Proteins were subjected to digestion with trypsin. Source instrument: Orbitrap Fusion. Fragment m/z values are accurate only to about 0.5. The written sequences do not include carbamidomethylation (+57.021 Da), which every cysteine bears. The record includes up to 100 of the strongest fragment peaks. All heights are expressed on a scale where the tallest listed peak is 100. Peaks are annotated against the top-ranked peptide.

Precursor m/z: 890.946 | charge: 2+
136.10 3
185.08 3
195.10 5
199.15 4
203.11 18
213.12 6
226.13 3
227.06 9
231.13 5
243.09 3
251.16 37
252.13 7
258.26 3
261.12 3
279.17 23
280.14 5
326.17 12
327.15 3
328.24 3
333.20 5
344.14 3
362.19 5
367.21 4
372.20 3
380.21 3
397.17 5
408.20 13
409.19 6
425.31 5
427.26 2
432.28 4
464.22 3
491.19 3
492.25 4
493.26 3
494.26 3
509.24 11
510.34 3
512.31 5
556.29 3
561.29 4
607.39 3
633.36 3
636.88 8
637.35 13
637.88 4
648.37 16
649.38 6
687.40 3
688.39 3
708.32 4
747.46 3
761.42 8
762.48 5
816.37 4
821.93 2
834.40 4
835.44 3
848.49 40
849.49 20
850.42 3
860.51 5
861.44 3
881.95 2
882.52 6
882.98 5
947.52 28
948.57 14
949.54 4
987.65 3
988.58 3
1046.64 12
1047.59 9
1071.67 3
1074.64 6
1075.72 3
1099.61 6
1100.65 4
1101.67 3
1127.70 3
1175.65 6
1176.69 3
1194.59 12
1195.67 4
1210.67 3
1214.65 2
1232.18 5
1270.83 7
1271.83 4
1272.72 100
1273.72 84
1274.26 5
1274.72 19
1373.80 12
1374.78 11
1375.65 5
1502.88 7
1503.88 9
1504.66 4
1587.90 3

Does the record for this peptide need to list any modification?
Nope.

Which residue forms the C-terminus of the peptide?
Arginine, R.

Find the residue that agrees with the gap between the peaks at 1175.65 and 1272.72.
The residue mass of proline (P) is 97.05, which matches the gap of 97.07.

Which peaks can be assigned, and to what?
y3 at 333.20, y4 at 432.28, y5 at 561.29, y6 at 648.37, y7 at 761.42, y8 at 848.49, y9 at 947.52, y10 at 1046.64, y11 at 1175.65, y12 at 1272.72, y12^2 at 636.88, y13 at 1373.80, y13^2 at 687.40, y14 at 1502.88, b2 at 279.17, b3 at 408.20, b4 at 509.24, b7 at 834.40, b2-18 at 261.12, b4-18 at 491.19, b7-18 at 816.37, a2 at 251.16, a3 at 380.21, prec-18^2 at 881.95, b4 13C at 510.34, y6 13C at 649.38, b7 13C at 835.44, y8 13C at 849.49, y9 13C at 948.57, y10 13C at 1047.59, y11 13C at 1176.69, y12 13C at 1273.72, y13 13C at 1374.78

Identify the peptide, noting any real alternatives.
FMETPEVVSISEVTGR
Confidence: 99%
Not ruled out: none

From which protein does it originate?
Transcriptional regulator, AsnC family (Nmar_0383, A9A580), residues 78 to 93.

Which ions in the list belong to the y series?
y3, y4, y5, y6, y7, y8, y9, y10, y11, y12, y13 and y14.

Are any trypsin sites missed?
No site was missed.